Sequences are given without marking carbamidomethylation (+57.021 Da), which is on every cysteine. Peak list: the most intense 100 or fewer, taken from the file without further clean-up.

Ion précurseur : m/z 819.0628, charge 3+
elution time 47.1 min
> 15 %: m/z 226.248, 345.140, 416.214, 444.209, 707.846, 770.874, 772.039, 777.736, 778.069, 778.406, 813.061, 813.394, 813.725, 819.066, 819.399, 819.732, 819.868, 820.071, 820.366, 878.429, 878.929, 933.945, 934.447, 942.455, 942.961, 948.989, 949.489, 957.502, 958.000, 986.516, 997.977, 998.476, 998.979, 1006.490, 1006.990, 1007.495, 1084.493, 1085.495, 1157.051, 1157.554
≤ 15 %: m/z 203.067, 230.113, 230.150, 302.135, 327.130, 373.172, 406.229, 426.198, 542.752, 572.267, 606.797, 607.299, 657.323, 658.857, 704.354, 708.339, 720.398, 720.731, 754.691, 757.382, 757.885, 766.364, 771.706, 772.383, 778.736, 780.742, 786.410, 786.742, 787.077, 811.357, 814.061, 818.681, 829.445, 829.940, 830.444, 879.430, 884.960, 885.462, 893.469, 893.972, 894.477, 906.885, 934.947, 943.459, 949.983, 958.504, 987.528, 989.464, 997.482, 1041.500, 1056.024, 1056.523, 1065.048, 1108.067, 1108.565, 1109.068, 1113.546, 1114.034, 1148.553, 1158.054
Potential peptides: {"AASDVQQNQVTTKPSVS[Phospho]VESTAK": "85%", "AASDVQQNQVTTKPS[Phospho]VSVESTAK": "10%"}
Mods: phosphorylation on S17
Formula: C98H168N29O42P
Calculated mass: 2454.1639 Da
Error: +1.1 ppm
Explained intensity: 76%
Cleavages seen: 12 of 22
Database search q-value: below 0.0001
Observed mass: 2454.167 Da
Annotated peaks under the best match: 406.229 = y4, 1084.493 = y10, 542.752 = y10++, 606.797 = y11++, 657.323 = y12++, 707.846 = y13++, 757.382 = y14++, 878.429 = y16++, 942.455 = y17++, 1006.490 = y18++, 1056.024 = y19++, 1113.546 = y20++, 1157.051 = y21++, 771.706 = y21+++, 230.113 = b3, 345.140 = b4, 444.209 = b5, 572.267 = b6, 1041.500 = b10, 986.516 = y10-H3PO4, 658.857 = y13-H3PO4++, 829.445 = y16-H3PO4++, 893.469 = y17-H3PO4++, 933.945 = y17-NH3++, 957.502 = y18-H3PO4++, 997.482 = y18-H2O++, 997.977 = y18-NH3++, 1108.067 = y21-H3PO4++, 1148.553 = y21-NH3++, 327.130 = b4-H2O, 426.198 = b5-H2O, 416.214 = a5, 786.410 = precursor-H3PO4+++, 813.061 = precursor-H2O+++, 813.394 = precursor-NH3+++, 819.066 = precursor+++, 203.067 = int. SD, 230.150 = int. TK, 302.135 = int. SDV, 373.172 = int. ASDV, 607.299 = y11++ isotope, 757.885 = y14++ isotope, 772.039 = y21+++ isotope, 786.742 = precursor-H3PO4+++ isotope, 787.077 = precursor-H3PO4+++ 2nd isotope, 813.725 = precursor-NH3+++ isotope, 814.061 = precursor-NH3+++ 2nd isotope, 819.399 = precursor+++ isotope, 819.732 = precursor+++ 2nd isotope, 820.071 = precursor+++ 3rd isotope, 829.940 = y16-H3PO4++ isotope, 830.444 = y16-H3PO4++ 2nd isotope, 878.929 = y16++ isotope, 879.430 = y16++ 2nd isotope, 893.972 = y17-H3PO4++ isotope, 894.477 = y17-H3PO4++ 2nd isotope, 934.447 = y17-NH3++ isotope, 934.947 = y17-NH3++ 2nd isotope, 942.961 = y17++ isotope, 943.459 = y17++ 2nd isotope, 958.000 = y18-H3PO4++ isotope, 958.504 = y18-H3PO4++ 2nd isotope, 987.528 = y10-H3PO4 isotope, 998.476 = y18-NH3++ isotope, 998.979 = y18-NH3++ 2nd isotope, 1006.990 = y18++ isotope, 1007.495 = y18++ 2nd isotope, 1056.523 = y19++ isotope, 1085.495 = y10 isotope, 1108.565 = y21-H3PO4++ isotope, 1109.068 = y21-H3PO4++ 2nd isotope, 1157.554 = y21++ isotope, 1158.054 = y21++ 2nd isotope

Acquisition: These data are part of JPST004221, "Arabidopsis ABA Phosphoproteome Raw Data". Taxonomy: Arabidopsis thaliana. Sample conditions: strain: Col-0; genotype: wild type; material: root; treatment: abscisic acid (ABA); dose: 50 µM; time: 0 min; extract: phosphopeptide enrichment (HAMMOC). Digest: trypsin. Run on Q Exactive, fragmented with HCD.